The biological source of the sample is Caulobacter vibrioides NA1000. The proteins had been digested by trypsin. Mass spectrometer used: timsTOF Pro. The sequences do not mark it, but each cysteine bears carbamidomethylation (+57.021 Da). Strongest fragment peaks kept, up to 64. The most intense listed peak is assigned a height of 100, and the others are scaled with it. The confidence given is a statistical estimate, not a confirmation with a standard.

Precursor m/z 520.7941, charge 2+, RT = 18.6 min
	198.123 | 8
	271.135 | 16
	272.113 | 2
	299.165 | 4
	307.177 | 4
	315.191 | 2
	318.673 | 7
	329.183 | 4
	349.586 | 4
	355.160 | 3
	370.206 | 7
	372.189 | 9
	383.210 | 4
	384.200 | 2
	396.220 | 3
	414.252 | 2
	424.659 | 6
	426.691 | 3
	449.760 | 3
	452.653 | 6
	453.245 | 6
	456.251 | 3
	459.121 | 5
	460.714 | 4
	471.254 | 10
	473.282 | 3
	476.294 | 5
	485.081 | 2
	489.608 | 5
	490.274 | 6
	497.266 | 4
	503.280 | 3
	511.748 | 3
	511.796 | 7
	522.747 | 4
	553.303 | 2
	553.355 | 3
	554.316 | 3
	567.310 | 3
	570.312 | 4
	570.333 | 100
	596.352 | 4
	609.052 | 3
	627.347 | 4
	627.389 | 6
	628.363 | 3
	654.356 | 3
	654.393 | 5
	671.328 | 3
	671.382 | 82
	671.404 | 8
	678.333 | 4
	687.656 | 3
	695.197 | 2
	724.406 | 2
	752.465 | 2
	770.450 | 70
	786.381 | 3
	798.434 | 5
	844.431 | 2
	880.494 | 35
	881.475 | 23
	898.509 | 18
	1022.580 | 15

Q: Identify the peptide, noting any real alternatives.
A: AAQVTPQVAR
Reliability: 99%

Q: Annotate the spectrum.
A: 570.333 y5, 671.382 y6, 770.450 y7, 880.494 y8-H2O, 881.475 y8-NH3, 898.509 y8, 471.254 b5, 370.206 b4, 453.245 b5-H2O, 329.183 int(QVT), 396.220 int(PQVA), 473.282 y4, 456.251 y4-NH3, 449.760 y8(2+), 654.356 y6-NH3, 553.303 y5-NH3

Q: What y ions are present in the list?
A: y4, y5, y6, y7 and y8.

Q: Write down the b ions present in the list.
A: b4 and b5.

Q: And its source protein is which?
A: Multidrug resistance protein A, efflux pump (CCNA_03830, A0A0H3CCL9), residues 355 to 364.

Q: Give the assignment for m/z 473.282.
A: At m/z 473.282: y4, corresponding to the last 4 residues (QVAR), charge 1+.